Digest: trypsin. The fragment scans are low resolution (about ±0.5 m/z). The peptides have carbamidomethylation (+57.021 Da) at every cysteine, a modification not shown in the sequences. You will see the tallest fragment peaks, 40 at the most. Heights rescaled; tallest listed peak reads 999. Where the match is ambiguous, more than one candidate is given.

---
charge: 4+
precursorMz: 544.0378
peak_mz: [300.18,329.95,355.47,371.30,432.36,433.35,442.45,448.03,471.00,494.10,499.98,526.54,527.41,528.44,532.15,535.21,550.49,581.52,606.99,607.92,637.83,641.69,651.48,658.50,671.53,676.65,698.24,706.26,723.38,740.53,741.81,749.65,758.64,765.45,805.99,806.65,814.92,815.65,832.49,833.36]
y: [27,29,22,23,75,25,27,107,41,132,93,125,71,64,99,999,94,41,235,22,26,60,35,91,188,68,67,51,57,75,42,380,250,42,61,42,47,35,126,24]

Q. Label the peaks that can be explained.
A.
432.36: y4
433.35: y4 13C
448.03: b11 3+
550.49: b9 2+
606.99: b10 2+
658.50: y6
671.53: b11 2+
749.65: b13-H2O 2+
758.64: b13 2+
832.49: y8
833.36: y8 13C

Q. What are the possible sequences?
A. AKHPFEQFNLESSLIDAVK
ID confidence: near certain

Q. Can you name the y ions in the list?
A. y4, y6 and y8.